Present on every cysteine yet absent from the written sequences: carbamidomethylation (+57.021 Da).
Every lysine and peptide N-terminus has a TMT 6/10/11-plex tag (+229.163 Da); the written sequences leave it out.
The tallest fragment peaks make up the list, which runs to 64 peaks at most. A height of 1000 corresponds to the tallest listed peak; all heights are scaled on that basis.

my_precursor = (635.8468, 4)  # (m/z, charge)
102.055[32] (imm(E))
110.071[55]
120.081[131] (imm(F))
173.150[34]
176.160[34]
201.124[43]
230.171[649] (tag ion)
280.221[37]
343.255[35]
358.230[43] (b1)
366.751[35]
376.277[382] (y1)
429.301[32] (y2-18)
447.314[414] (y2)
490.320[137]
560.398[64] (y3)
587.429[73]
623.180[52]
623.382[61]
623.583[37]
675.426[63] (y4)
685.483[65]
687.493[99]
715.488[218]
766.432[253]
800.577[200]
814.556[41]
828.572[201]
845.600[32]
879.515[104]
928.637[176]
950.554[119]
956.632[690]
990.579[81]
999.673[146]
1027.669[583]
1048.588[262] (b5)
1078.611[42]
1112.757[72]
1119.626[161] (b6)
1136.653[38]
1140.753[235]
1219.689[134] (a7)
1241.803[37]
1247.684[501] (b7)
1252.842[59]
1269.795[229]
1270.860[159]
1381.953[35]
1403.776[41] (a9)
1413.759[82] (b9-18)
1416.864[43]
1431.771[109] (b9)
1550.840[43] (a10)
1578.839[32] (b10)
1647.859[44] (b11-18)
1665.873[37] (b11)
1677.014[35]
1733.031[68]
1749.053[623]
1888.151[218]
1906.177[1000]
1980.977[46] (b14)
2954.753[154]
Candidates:
1. QMSKDAQPSFSAEDIAK (prob. 99%)
Elemental formula: C102[13C]12H185N24[15N]3O35S
Calculated mass: 2539.3561 Da
Error: +0.8 ppm
Matched intensity: 33%
Bond coverage: 11 of 16
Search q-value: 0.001
Protein match: DNA replication licensing factor MCM3 (MCM3, P25205)
Position in protein: 267-283
Taxon: Homo sapiens
Measured neutral mass: 2539.358 Da

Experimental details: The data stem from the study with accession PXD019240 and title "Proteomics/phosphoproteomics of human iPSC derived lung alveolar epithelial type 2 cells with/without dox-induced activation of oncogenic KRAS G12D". Species sampled: Homo sapiens. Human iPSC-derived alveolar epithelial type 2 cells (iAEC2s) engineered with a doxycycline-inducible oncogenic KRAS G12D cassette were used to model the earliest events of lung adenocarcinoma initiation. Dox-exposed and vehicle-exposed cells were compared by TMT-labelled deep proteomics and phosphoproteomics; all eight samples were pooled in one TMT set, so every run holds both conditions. Sample details: strain: iPSC line with NKX2-1 GFP and SFTPC tdTomato reporters; material: iPSC-derived alveolar epithelial type 2 cells; genotype: doxycycline-inducible KRAS G12D in AAVS1; extract: whole proteome; tmt mix: doxycycline vs vehicle. The proteins were cleaved with trypsin. For these measurements the instrument was Q Exactive HF-X. Fragment peaks have been charge-reduced to 1+ wherever their charge could be determined.